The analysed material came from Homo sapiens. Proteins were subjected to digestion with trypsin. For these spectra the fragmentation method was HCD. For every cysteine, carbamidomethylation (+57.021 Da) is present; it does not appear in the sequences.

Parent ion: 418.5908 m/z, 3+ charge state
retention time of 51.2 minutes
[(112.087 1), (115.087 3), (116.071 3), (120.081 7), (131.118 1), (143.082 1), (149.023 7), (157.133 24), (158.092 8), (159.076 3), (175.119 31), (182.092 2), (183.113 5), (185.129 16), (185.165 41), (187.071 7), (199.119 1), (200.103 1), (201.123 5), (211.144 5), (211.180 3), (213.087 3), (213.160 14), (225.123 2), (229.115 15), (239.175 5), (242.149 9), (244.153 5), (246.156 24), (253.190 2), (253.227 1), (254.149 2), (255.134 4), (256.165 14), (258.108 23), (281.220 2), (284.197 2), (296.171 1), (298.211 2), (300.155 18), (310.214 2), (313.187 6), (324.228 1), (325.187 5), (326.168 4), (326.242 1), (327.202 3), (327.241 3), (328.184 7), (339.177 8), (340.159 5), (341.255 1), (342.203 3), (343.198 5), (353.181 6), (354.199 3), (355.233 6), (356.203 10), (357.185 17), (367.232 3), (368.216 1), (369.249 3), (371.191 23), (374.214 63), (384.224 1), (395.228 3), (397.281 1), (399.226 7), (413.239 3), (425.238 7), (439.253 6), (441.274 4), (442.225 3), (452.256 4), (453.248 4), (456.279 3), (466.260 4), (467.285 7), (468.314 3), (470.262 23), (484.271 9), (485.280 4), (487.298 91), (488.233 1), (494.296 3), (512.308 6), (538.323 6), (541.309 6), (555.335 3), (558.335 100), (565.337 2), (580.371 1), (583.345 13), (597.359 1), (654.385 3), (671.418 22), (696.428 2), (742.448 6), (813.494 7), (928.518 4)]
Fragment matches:
y1 +R 175.119
y2 +A 246.156
y3 +Q 374.214
y4 +L 487.298
y4^2 244.153
y5 +A 558.335
y6 +L 671.418
y8 +AA 813.494
y9 +D 928.518
b2 +LV 213.160
b3 +L 326.242
b4 +D 441.274
b5 +A 512.308
b6 +A 583.345
b7 +L 696.428
y1-17 158.092
y3-18 356.203
y3-17 357.185
y5-17 541.309
b5-18 494.296
b6-18 565.337
a2 185.165
internal AA-28 115.087
internal AA 143.082
internal AL-28 157.133
internal DA-28 159.076
internal AL 185.129
internal DA 187.071
internal QA 200.103
internal LQ 242.149
internal AAL 256.165
internal DAA 258.108
internal LAL 298.211
internal LDA 300.155
internal ALQ 313.187
internal AALA 327.202
internal VLD 328.184
internal ALAL 369.249
internal LDAA 371.191
internal ALQA 384.224
internal VLDA 399.226
immonium R-17 112.087
Match: LVLDAALALQAR
Estimated probability: 0.99
Elemental formula: C56H100N16O16 | Calculated monoisotopic mass: 1252.7503 Da | Matched intensity: 73% | From protein: Alpha-1,3/1,6-mannosyltransferase ALG2 (ALG2, Q9H553) | Location: 32-43 | Neutral mass: 1252.751 Da